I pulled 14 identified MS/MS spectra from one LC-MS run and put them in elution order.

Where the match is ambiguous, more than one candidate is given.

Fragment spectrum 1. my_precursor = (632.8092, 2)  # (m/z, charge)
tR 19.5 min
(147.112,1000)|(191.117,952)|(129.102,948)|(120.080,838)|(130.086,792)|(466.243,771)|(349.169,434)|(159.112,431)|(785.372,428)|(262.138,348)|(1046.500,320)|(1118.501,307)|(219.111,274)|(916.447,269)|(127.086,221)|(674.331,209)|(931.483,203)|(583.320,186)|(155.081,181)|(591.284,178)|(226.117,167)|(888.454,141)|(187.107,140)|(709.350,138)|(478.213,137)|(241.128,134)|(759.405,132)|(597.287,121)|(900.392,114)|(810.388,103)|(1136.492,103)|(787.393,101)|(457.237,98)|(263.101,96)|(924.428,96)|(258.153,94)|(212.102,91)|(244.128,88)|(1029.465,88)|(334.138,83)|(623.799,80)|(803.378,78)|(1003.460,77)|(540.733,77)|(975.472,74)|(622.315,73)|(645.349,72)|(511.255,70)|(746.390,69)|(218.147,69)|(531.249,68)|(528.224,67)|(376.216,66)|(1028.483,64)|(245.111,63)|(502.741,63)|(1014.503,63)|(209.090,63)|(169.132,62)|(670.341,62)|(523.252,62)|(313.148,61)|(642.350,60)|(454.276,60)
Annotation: 147.112 = y1; 262.138 = y2; 349.169 = y3; 478.213 = y4; 674.331 = y6; 931.483 = y8; 466.243 = y8++; 1046.500 = y9; 597.287 = y10++; 219.111 = b2; 334.138 = b3; 591.284 = b5; 916.447 = b8; 1118.501 = b10; 129.102 = y1-H2O; 130.086 = y1-NH3; 244.128 = y2-H2O; 245.111 = y2-NH3; 457.237 = y8-H2O++; 191.117 = a2; 888.454 = a8; 623.799 = prec-H2O++; 258.153 = int(TR); 263.101 = int(FD); 454.276 = int(TRPV); 528.224 = int(PVESD); 120.080 = Imm-F
Candidate sequences:
1. AFDTRPVESDK [0.99]
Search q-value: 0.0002
Probable co-eluting peptide: SVGPNTSVM[+15.9949]SAAK, 2+, precursor 632.81. Ions: 187.107 = b2; 218.147 = y2; 376.216 = y4; 523.252 = y5; 622.315 = y6; 709.350 = y7

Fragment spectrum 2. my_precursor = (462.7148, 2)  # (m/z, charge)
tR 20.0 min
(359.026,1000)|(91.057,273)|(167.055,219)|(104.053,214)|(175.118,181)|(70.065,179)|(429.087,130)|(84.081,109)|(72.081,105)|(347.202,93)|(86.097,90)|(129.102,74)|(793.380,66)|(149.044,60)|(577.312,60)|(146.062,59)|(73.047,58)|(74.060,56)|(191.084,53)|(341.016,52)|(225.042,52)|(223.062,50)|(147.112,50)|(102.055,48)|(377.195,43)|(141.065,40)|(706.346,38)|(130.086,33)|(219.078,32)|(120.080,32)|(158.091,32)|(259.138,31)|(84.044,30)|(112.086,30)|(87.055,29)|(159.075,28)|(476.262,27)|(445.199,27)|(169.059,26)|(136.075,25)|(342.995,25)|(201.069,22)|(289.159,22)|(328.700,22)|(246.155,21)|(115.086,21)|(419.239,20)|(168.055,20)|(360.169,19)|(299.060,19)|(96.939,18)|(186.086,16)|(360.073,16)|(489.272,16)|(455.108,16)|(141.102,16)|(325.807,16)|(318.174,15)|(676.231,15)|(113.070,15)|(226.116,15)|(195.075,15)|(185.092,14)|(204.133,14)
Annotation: 175.118 = y1; 246.155 = y2; 377.195 = y3; 476.262 = y4; 577.312 = y5; 289.159 = y5++; 706.346 = y6; 793.380 = y7; 219.078 = b2; 158.091 = y1-NH3; 360.169 = y3-NH3; 201.069 = b2-H2O; 191.084 = a2; 72.081 = Imm-V; 74.060 = Imm-T; 84.044 = Imm-E-H2O; 102.055 = Imm-E; 104.053 = Imm-M; 112.086 = Imm-R-NH3
Candidate sequences:
1. MSETVMAR [0.99]
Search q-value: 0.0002

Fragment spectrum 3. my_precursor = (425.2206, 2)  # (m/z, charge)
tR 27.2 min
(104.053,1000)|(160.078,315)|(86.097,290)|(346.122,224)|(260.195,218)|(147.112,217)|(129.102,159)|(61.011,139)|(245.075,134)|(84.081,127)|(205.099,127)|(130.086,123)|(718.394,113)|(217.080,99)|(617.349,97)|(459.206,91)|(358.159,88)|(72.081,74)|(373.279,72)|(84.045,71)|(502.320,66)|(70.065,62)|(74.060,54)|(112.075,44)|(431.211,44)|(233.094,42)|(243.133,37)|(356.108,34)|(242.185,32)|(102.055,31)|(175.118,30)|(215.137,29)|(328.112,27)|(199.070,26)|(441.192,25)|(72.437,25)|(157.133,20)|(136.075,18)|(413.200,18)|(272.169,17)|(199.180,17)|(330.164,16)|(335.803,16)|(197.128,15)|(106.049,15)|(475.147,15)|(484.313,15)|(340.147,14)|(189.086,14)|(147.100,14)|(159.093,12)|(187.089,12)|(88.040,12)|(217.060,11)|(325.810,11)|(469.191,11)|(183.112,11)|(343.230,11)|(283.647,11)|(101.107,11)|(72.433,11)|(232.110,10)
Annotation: 147.112 = y1; 260.195 = y2; 373.279 = y3; 502.320 = y4; 617.349 = y5; 718.394 = y6; 233.094 = b2; 129.102 = y1-H2O; 130.086 = y1-NH3; 242.185 = y2-H2O; 484.313 = y4-H2O; 205.099 = a2; 189.086 = int(TD-CO); 199.070 = int(TD-H2O); 215.137 = int(EI-CO); 217.080 = int(TD); 243.133 = int(EI); 245.075 = int(DE); 328.112 = int(TDE-H2O); 340.147 = int(DEI-H2O); 346.122 = int(TDE); 358.159 = int(DEI); 459.206 = int(TDEI); 74.060 = Imm-T; 84.045 = Imm-E-H2O; 84.081 = Imm-K-NH3; 86.097 = Imm-L/I; 88.040 = Imm-D; 101.107 = Imm-K; 102.055 = Imm-E; 104.053 = Imm-M
Candidate sequences:
1. MTDEILK [0.99]
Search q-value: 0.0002

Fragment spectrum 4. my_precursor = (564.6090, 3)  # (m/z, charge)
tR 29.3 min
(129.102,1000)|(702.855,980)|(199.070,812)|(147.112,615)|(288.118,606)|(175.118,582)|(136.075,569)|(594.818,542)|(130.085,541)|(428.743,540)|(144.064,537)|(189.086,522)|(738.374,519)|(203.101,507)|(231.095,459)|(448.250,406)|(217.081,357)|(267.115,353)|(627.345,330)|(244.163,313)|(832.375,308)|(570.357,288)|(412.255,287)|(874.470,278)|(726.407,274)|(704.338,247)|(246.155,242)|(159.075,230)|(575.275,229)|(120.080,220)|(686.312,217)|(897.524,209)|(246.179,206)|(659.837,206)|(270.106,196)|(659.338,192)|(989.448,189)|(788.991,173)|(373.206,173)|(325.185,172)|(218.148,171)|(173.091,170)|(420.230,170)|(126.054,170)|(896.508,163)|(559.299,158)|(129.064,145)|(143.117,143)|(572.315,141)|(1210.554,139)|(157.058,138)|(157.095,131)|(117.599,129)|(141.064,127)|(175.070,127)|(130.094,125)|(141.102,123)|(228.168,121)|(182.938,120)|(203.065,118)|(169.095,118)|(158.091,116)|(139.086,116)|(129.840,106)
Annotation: 175.118 = y1; 448.250 = y4; 559.299 = y10++; 594.818 = y11++; 659.338 = y12++; 702.855 = y13++; 738.374 = y14++; 217.081 = b2; 288.118 = b3; 158.091 = y1-NH3; 199.070 = b2-H2O; 270.106 = b3-H2O; 189.086 = a2; 659.837 = y12++ 13C
Candidate sequences:
1. DTASEASRPTLDATTR [0.99]
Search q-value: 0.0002

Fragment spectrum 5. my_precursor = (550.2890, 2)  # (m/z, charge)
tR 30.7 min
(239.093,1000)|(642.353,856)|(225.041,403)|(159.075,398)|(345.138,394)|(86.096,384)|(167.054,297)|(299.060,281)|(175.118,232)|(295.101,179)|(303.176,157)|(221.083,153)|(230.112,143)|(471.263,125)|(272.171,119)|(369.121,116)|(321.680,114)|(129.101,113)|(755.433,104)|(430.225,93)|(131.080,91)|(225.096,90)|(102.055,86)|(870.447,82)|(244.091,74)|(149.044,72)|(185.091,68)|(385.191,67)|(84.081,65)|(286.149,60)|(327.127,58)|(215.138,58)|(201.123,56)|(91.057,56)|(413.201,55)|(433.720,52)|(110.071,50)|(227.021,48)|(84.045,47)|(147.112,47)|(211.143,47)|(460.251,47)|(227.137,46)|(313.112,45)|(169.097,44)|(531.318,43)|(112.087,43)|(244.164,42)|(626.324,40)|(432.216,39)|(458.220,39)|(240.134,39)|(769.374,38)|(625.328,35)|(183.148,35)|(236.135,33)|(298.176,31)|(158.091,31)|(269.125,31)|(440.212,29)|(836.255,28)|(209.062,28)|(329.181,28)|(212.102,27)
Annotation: 175.118 = y1; 303.176 = y2; 432.216 = y3; 642.353 = y5; 321.680 = y5++; 755.433 = y6; 159.075 = b2; 230.112 = b3; 345.138 = b4; 458.220 = b5; 158.091 = y1-NH3; 286.149 = y2-NH3; 625.328 = y5-NH3; 212.102 = b3-H2O; 327.127 = b4-H2O; 440.212 = b5-H2O; 131.080 = a2; 430.225 = a5; 183.148 = int(IP-CO); 211.143 = int(IP); 244.091 = int(GAD); 84.045 = Imm-E-H2O; 86.096 = Imm-L/I; 102.055 = Imm-E; 112.087 = Imm-R-NH3
Candidate sequences:
1. TGADIPIEQR [0.99]
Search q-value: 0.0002

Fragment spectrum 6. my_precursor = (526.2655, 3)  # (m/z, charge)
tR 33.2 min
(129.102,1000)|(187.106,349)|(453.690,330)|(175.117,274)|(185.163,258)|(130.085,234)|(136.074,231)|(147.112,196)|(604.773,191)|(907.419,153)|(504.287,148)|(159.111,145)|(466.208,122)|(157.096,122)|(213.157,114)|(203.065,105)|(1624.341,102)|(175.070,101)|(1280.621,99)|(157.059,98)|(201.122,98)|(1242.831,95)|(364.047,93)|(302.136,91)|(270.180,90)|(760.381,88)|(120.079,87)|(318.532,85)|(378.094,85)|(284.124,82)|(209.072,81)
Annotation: 147.112 = y1; 760.381 = y7; 907.419 = y8; 604.773 = y11++; 157.096 = b2; 270.180 = b3; 130.085 = y1-NH3; 129.102 = a2; 378.094 = int(M[+15.9949]DD)
Candidate sequences:
1. GVLVSDVM[+15.9949]DDSPAKK [0.90]
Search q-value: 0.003

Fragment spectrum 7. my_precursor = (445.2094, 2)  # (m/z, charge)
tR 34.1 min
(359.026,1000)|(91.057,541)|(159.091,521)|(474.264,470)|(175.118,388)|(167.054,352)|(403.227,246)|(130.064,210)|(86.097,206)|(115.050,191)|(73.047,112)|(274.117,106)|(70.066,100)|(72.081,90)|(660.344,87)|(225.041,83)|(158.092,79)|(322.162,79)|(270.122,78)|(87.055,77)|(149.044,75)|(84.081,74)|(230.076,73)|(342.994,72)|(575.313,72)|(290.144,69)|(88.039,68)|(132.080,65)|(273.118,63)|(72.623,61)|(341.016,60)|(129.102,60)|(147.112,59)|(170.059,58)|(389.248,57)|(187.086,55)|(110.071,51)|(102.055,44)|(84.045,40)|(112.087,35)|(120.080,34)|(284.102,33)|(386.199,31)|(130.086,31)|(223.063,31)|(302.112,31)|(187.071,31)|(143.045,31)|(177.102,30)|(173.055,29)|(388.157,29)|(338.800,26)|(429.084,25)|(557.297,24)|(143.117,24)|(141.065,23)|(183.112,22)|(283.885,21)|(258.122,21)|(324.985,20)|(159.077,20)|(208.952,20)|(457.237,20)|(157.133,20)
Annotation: 175.118 = y1; 290.144 = y2; 403.227 = y3; 474.264 = y4; 660.344 = y5; 115.050 = b2; 230.076 = b3; 158.092 = y1-NH3; 273.118 = y2-NH3; 386.199 = y3-NH3; 457.237 = y4-NH3; 322.162 = y5-NH3++; 87.055 = a2; 86.097 = Imm-L/I; 88.039 = Imm-D; 112.087 = Imm-R-NH3; 159.091 = Imm-W
Candidate sequences:
1. GGDWALDR [0.99]
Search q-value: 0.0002

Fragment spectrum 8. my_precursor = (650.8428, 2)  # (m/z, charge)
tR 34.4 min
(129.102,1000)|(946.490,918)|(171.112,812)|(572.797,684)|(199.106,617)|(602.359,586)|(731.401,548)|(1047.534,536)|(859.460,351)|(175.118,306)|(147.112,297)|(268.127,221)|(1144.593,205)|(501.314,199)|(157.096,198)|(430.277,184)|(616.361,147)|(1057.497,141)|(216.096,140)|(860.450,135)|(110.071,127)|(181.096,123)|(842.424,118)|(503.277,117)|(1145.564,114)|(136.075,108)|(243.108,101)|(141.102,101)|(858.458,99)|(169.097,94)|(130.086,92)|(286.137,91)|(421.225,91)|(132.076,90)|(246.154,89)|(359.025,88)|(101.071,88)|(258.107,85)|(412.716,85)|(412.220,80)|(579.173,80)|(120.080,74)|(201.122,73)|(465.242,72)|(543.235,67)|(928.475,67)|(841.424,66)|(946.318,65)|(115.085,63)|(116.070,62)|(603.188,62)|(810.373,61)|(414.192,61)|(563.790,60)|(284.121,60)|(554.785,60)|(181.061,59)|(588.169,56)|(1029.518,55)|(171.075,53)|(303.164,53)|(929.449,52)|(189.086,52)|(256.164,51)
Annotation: 175.118 = y1; 246.154 = y2; 430.277 = y4; 501.314 = y5; 602.359 = y6; 731.401 = y7; 859.460 = y8; 946.490 = y9; 1047.534 = y10; 1144.593 = y11; 572.797 = y11++; 157.096 = b2; 842.424 = y8-NH3; 421.225 = y8-H2O++; 928.475 = y9-H2O; 465.242 = y9-NH3++; 1029.518 = y10-H2O; 563.790 = y11-H2O++; 129.102 = a2; 171.075 = int(TS-H2O); 171.112 = int(PT-CO); 181.096 = int(PT-H2O); 189.086 = int(TS); 199.106 = int(PT); 216.096 = int(SQ); 256.164 = int(AAL); 258.107 = int(QE); 268.127 = int(PTS-H2O); 286.137 = int(PTS); 543.235 = int(PTSQE); 101.071 = Imm-Q
Candidate sequences:
1. GVPTSQETAALAR [0.99]
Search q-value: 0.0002

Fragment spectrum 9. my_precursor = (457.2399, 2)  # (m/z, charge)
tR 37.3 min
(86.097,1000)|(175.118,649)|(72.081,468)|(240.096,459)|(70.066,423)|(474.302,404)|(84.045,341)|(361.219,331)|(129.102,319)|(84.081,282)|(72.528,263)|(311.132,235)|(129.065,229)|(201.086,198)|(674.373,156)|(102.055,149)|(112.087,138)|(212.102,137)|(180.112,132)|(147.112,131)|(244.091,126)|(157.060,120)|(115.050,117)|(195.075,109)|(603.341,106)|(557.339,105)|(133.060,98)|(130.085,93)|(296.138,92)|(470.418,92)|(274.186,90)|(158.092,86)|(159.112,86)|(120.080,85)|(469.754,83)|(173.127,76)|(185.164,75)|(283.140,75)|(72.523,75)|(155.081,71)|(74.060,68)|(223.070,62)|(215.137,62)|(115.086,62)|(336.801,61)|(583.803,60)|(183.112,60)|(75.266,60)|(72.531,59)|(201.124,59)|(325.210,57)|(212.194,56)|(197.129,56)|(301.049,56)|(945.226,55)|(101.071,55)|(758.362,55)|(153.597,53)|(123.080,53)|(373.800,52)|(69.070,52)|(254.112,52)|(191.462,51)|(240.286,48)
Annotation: 175.118 = y1; 274.186 = y2; 361.219 = y3; 474.302 = y4; 603.341 = y5; 674.373 = y6; 240.096 = b2; 311.132 = b3; 158.092 = y1-NH3; 223.070 = b2-NH3; 84.045 = a1; 212.102 = a2; 283.140 = a3; 173.127 = int(LS-CO); 183.112 = int(LS-H2O); 201.086 = int(AE); 201.124 = int(LS); 72.081 = Imm-V; 86.097 = Imm-L/I; 101.071 = Imm-Q; 102.055 = Imm-E; 112.087 = Imm-R-NH3
Candidate sequences:
1. [-17.0265]-QQAELSVR [0.99]
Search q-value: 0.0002

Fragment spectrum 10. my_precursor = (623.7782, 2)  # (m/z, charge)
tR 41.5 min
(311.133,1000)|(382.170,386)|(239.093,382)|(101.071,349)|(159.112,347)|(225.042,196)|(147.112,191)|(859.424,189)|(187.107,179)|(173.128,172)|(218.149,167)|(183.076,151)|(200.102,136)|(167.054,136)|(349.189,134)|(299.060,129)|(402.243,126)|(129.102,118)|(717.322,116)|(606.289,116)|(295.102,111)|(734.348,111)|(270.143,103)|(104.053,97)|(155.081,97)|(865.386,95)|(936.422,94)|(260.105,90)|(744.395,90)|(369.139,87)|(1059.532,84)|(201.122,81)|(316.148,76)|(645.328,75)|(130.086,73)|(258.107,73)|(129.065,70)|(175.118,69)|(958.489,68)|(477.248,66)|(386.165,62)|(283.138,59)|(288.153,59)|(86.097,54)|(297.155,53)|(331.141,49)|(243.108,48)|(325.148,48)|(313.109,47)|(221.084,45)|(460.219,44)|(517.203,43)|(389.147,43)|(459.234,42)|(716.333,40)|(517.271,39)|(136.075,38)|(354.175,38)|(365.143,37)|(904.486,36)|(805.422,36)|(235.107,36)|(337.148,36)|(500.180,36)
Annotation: 147.112 = y1; 218.149 = y2; 349.189 = y3; 477.248 = y4; 606.289 = y5; 734.348 = y6; 865.386 = y7; 936.422 = y8; 183.076 = b2; 311.133 = b3; 382.170 = b4; 129.102 = y1-H2O; 130.086 = y1-NH3; 201.122 = y2-NH3; 459.234 = y4-H2O; 460.219 = y4-NH3; 716.333 = y6-H2O; 717.322 = y6-NH3; 365.143 = b4-NH3; 155.081 = a2; 283.138 = a3; 354.175 = a4; 200.102 = int(AQ); 258.107 = int(QE); 260.105 = int(MQ); 331.141 = int(QAM); 386.165 = int(QEQ); 389.147 = int(MQE); 517.203 = int(MQEQ); 101.071 = Imm-Q; 104.053 = Imm-M
Candidate sequences:
1. [-17.0265]-QAQAMQEQMAK [0.99]
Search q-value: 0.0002
Probable co-eluting peptide: SVTVDVQDGGLR, 2+, precursor 623.32. Ions: 175.118 = y1; 187.107 = b2; 288.153 = b3; 402.243 = y4; 517.271 = y5; 645.328 = y6; 744.395 = y7; 859.424 = y8; 958.489 = y9; 1059.532 = y10

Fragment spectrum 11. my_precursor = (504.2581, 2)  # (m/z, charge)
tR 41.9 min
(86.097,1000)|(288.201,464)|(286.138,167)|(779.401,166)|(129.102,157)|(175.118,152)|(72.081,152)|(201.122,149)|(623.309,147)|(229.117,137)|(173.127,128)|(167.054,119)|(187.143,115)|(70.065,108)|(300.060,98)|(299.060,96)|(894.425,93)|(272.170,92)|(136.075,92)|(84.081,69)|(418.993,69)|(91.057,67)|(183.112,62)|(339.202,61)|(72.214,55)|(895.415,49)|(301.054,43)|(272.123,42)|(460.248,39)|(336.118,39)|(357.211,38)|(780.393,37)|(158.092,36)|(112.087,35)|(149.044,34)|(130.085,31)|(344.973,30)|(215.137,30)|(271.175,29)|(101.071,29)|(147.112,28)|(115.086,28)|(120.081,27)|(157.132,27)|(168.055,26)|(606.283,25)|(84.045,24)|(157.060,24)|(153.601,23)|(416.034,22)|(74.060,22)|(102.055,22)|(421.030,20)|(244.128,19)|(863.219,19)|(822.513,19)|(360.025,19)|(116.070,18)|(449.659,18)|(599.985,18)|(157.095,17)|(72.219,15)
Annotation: 175.118 = y1; 288.201 = y2; 460.248 = y4; 623.309 = y5; 779.401 = y7; 894.425 = y8; 229.117 = b2; 286.138 = b3; 158.092 = y1-NH3; 271.175 = y2-NH3; 606.283 = y5-NH3; 201.122 = a2; 129.102 = int(GV-CO); 157.095 = int(GV); 272.123 = int(DGV); 336.118 = int(YGD); 72.081 = Imm-V; 86.097 = Imm-L/I; 112.087 = Imm-R-NH3; 136.075 = Imm-Y
Candidate sequences:
1. IDGVYGDLR [0.99]
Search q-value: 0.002

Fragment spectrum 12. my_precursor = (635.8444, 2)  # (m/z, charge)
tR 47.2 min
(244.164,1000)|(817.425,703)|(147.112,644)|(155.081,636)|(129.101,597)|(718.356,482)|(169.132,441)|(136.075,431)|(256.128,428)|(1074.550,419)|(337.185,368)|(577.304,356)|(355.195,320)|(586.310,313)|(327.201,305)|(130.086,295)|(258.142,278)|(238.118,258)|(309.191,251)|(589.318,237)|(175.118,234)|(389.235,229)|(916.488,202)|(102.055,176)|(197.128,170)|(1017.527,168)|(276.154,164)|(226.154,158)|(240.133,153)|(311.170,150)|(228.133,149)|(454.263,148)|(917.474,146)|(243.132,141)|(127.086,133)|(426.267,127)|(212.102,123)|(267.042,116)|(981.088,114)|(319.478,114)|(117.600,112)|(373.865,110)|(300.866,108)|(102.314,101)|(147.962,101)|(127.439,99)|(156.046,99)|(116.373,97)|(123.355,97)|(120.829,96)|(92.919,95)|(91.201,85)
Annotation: 147.112 = y1; 276.154 = y2; 389.235 = y3; 589.318 = y5; 718.356 = y6; 817.425 = y7; 916.488 = y8; 1074.550 = y10; 586.310 = y11++; 197.128 = b2; 355.195 = b4; 454.263 = b5; 129.101 = y1-H2O; 130.086 = y1-NH3; 258.142 = y2-H2O; 577.304 = y11-H2O++; 337.185 = b4-H2O; 169.132 = a2; 226.154 = a3; 327.201 = a4; 426.267 = a5; 127.086 = int(PG-CO); 155.081 = int(PG); 238.118 = int(PGT-H2O); 243.132 = int(EL); 256.128 = int(PGT); 102.055 = Imm-E
Candidate sequences:
1. VPGTVVEAELEK [0.99]
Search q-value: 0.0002

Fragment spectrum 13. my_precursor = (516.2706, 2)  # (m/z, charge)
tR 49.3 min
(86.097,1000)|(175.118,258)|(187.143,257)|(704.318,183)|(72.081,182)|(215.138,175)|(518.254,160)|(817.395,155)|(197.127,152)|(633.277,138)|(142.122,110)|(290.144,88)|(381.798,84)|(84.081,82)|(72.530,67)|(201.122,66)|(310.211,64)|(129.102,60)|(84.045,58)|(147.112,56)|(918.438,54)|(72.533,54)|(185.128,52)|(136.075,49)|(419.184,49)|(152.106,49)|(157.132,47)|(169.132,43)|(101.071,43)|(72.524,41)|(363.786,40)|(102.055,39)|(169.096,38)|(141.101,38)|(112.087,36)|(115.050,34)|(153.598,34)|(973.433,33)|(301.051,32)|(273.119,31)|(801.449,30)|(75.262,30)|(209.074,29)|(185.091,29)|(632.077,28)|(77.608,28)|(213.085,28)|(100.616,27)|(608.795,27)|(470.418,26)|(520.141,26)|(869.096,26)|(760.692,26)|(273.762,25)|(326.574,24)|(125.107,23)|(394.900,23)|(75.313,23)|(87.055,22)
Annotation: 175.118 = y1; 290.144 = y2; 419.184 = y3; 518.254 = y4; 633.277 = y5; 704.318 = y6; 817.395 = y7; 918.438 = y8; 215.138 = b2; 273.119 = y2-NH3; 197.127 = b2-H2O; 310.211 = b3-H2O; 187.143 = a2; 157.132 = int(LA-CO); 185.128 = int(LA); 72.081 = Imm-V; 84.045 = Imm-E-H2O; 86.097 = Imm-L/I; 102.055 = Imm-E; 112.087 = Imm-R-NH3
Candidate sequences:
1. LTLADVEDR [0.99]
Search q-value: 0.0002

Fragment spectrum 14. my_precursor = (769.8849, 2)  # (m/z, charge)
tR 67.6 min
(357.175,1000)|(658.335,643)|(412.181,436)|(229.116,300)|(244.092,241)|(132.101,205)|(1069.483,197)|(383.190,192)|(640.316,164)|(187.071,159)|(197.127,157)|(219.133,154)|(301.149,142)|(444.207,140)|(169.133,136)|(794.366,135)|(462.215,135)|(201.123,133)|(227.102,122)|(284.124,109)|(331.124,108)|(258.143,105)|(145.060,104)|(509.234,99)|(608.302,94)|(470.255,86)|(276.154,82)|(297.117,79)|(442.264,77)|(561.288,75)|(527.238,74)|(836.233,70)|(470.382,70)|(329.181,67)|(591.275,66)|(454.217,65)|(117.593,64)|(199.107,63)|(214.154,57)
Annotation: 132.101 = y1; 219.133 = y2; 276.154 = y3; 462.215 = y5; 561.288 = y6; 658.335 = y7; 229.116 = b2; 357.175 = b3; 470.255 = b4; 258.143 = y3-H2O; 444.207 = y5-H2O; 640.316 = y7-H2O; 201.123 = a2; 329.181 = a3; 442.264 = a4; 145.060 = int(GS); 169.133 = int(PV-CO); 187.071 = int(EG); 197.127 = int(PV); 199.107 = int(PE-CO); 227.102 = int(PE); 244.092 = int(DQ); 284.124 = int(PEG); 331.124 = int(GEGS); 383.190 = int(PVGE); 412.181 = int(PEGQ); 509.234 = int(PEGQP); 608.302 = int(PEGQPV)
Candidate sequences:
1. LDQIPEGQPVGEGSL [0.99]
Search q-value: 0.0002

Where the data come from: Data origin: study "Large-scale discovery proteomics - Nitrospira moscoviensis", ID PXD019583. This one is from Nitrospira moscoviensis. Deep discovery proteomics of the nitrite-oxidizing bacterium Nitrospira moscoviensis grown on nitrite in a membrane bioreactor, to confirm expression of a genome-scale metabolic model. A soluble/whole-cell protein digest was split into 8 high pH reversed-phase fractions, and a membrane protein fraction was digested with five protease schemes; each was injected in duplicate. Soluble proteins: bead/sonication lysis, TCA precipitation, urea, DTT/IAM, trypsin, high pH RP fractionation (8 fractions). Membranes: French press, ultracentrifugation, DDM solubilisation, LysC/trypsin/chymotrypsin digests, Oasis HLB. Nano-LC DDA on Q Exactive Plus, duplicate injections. Conditions of this sample: run type: fraction series; strain: M-1; genome: NZ_CP011801.1; material: cells; medium: NOB mineral salts medium with nitrite; setting: membrane bioreactor, steady state; extract: soluble protein fraction, high pH reversed-phase fractionated; fraction: high pH fraction 2. Enzyme used for proteolysis: trypsin.